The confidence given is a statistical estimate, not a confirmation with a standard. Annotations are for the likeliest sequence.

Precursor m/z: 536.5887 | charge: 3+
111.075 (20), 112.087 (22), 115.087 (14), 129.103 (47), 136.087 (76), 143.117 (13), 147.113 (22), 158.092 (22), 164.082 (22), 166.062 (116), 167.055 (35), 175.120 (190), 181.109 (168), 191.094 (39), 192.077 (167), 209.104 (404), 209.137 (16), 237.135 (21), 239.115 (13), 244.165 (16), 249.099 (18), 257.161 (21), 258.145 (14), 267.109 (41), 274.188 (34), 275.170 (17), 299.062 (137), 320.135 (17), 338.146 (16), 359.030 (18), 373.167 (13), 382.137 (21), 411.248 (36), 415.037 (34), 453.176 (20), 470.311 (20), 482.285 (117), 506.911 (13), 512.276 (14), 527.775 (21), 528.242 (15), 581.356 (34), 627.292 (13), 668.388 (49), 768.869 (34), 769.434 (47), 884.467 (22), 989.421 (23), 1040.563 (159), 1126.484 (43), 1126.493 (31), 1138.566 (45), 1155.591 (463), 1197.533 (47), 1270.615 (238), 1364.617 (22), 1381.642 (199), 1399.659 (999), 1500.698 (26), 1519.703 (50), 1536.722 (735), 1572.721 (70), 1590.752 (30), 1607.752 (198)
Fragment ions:
y1 175.120
y2 274.188
y3 411.248
y4 482.285
y5 581.356
y6 668.388
y7 769.434
y8 884.467
y9 1040.563
y10 1155.591
y11 1270.615
y12 1399.659
y13 1536.722
y13^2 768.869
b2 209.104
b3 338.146
b4 453.176
b10 1126.484
y1-17 158.092
y2-17 257.161
y9-17^2 512.276
y10-17 1138.566
y11-17^2 627.292
y12-18 1381.642
y13-17 1519.703
b2-18 191.094
b3-18 320.135
a2 181.109
parent 1607.752
HV internal 237.135
HE-28 internal 239.115
HE-18 internal 249.099
SVA internal 258.145
HE internal 267.109
HED internal 382.137
immonium R-17 112.087
Matches:
  AHEDDRDTSVAHVR (99%)
Modified residues: none; Precursor error: -0.3 ppm; Backbone bonds with an ion: 13 of 13; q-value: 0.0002; From protein: asparagine synthase (glutamine-hydrolyzing) (asnO5, A0ABY3ZD70); Position in protein: 229-242; Protein's organism: Streptomyces rimosus; Measured neutral mass: 1606.744 Da; Residues the ladder does not order: none

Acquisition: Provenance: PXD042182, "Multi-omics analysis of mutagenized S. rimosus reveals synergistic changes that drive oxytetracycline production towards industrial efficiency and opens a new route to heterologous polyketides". Source organism: Streptomyces rimosus subsp. rimosus. The sample: material: cells. Protein cleavage by trypsin. Source instrument: Q Exactive HF. Note that fragments of known charge are reported as if singly charged.